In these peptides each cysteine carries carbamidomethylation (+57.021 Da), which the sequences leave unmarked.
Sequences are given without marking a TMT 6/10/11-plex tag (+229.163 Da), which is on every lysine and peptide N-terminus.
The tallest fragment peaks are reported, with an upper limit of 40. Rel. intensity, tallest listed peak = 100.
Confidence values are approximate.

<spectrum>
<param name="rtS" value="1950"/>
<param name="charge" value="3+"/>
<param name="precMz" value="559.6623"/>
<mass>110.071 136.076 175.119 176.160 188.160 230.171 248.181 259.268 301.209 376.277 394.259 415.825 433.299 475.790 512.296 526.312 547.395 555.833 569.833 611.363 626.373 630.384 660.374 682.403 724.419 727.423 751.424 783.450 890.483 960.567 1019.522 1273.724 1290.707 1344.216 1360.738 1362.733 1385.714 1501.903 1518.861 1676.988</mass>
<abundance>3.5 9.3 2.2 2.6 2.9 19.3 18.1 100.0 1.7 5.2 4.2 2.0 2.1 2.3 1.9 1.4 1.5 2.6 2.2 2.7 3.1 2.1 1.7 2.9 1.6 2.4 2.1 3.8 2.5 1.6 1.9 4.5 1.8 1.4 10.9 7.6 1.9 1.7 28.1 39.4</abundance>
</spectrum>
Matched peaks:
- 376.277: y1 +K
- 626.373: y3 +SY
- 727.423: y4 +T
- 890.483: y5 +Y
- 1019.522: y6 +E
- 301.209: b1 +A
- 394.259: b3^2 +KE
- 475.790: b4^2 +Y
- 526.312: b5^2 +T
- 569.833: b6^2 +S
- 1676.988: precursor
- 136.076: imm Y
- 230.171: intact tag
Shortlist:
  AKEYTSYK (fairly high, 90%)
Mods: only the fixed ones; Elemental formula: C69[13C]12H128N13[15N]3O21; Monoisotopic mass: 1675.9754 Da; Error: -6.1 ppm; Intensity explained: 31%; Bonds covered: 7 of 7; Protein match: Sporulation protein YdcC (ydcC, P96619); Species: Bacillus subtilis; Precursor neutral mass: 1675.965 Da; Order not fixed by the main ion series: none

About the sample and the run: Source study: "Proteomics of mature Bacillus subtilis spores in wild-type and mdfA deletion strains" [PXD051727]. The analysed material came from Bacillus subtilis PY79. The proteins had been digested by trypsin. The peptides were measured on Orbitrap Fusion.